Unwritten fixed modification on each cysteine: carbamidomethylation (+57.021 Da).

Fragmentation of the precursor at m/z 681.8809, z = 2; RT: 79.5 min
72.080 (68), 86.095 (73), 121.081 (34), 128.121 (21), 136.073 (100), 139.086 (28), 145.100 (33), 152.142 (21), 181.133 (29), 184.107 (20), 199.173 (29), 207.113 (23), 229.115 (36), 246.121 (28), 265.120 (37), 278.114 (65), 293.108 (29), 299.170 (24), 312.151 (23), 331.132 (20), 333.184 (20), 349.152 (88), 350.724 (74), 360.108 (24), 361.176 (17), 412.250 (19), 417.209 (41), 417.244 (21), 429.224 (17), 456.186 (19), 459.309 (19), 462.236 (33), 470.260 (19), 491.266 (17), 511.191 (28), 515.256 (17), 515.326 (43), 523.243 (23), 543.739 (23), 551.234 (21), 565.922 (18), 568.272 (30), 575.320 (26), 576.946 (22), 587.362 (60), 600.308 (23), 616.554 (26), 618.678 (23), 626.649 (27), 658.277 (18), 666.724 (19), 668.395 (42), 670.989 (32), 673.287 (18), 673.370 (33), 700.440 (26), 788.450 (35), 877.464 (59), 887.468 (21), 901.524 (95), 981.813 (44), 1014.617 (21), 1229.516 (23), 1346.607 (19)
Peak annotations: y8 901.524, b3 349.152, imm(L/I) 86.095, imm(V) 72.080, b2 278.114, y5 515.326, y7 788.450, b4 462.236, prec-NH3++ 673.370, b5 575.320, int. NAI 299.170, y9 1014.617
Match: YNAILCIGAVIR (0.90)
Elemental formula: C61H103N17O16S | Calculated monoisotopic mass: 1361.7489 Da | Mass error: -1.2 ppm | Share of listed intensity explained: 29% | Bond coverage: 5 of 11 | Observed mass: 1361.747 Da | Stretches of unproven order: Y1-N2, C6-I7, G8-R12

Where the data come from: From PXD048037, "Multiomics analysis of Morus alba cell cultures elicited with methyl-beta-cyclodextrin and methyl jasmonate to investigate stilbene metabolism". The sample comes from Morus alba. Conditions of this sample: material: suspension culture cells; extract: total protein, phenol extraction, tryptic digest; time: 24 h. The peptides come from proteins digested with trypsin. Note that the data were acquired on 6550 iFunnel Q-TOF LC/MS with CID fragmentation.